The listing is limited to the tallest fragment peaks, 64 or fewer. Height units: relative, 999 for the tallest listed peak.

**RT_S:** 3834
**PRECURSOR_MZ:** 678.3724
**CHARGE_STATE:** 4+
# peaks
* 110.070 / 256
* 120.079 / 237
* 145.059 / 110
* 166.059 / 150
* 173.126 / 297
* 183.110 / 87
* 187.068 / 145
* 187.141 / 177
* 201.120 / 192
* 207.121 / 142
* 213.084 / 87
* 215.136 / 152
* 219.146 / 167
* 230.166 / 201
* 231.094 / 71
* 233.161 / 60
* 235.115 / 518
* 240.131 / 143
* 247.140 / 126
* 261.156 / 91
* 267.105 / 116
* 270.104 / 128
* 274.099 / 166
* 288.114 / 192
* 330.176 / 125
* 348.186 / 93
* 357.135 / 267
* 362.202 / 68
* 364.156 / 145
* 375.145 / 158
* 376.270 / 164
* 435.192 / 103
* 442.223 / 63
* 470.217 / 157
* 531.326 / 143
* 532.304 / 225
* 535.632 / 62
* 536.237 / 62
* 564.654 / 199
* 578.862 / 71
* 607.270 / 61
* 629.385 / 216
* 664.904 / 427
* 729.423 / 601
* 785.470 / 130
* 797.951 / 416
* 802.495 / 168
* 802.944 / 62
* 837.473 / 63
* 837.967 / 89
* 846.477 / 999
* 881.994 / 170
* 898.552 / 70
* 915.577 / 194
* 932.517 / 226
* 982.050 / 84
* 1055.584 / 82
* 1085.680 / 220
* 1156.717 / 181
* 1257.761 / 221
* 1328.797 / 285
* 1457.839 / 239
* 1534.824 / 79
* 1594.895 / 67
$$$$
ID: ISGETIFVTAPHEATAGIIGVNRK(tmt)
Confidence: high
Elemental formula: C118[13C]4H201N32[15N]O36 | Calculated monoisotopic mass: 2709.5017 Da | Mass error: -15.2 ppm | Matched intensity: 93% | Bond coverage: 15 of 23 | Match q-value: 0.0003 | Measured neutral mass: 2709.460 Da | Order taken from the database: I1-S2, G3-I6, G17-I18, G20-R23
Fragment ions: 846.477 y14(2+); 729.423 y12(2+); 235.115 internal PH; 664.904 y11(2+); 797.951 y13(2+); 173.126 a2; 1328.797 y11; 110.070 immonium H; 1457.839 y12; 120.079 immonium F; 932.517 y16(2+); 532.304 y13(3+); 1257.761 y10; 1085.680 y8; 629.385 y10(2+); 230.166 cleaved tag; 564.654 y14(3+); 915.577 y6; 288.114 internal GET; 201.120 b2; 1156.717 y9; 187.141 internal TI-CO; 881.994 y15(2+); 802.495 y5; 219.146 internal FV-CO; 274.099 internal SGE; 376.270 y1; 375.145 internal SGET; 470.217 b5-H2O; 215.136 internal TI; 187.068 internal GE; 364.156 internal PHE; 240.131 b3-H2O; 207.121 internal PH-CO; 785.470 y5-NH3; 270.104 internal GET-H2O; 247.140 internal FV; 330.176 internal FVT-H2O; 267.105 internal HE; 145.059 internal SG; 435.192 internal APHE; 348.186 internal FVT; 261.156 internal IF; 837.967 y14-NH3(2+); 213.084 internal ET-H2O; 183.110 b2-H2O; 982.050 y17(2+); 1055.584 y18(2+); 578.862 y9(2+); 231.094 internal ET; 898.552 y6-NH3; 362.202 internal TIF; 1594.895 y13; 837.473 y14-H2O(2+); 536.237 internal PHEAT; 607.270 internal PHEATA; 233.161 internal IF-CO

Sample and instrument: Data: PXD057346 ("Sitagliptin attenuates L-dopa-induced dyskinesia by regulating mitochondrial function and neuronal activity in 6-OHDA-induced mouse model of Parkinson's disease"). Sample source (organism): Mus musculus. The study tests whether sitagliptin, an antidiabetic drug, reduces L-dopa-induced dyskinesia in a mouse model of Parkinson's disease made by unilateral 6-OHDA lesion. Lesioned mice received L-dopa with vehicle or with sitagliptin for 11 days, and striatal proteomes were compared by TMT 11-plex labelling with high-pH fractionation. The digesting enzyme was trypsin. Instrument: Orbitrap Exploris 240; fragmentation: HCD.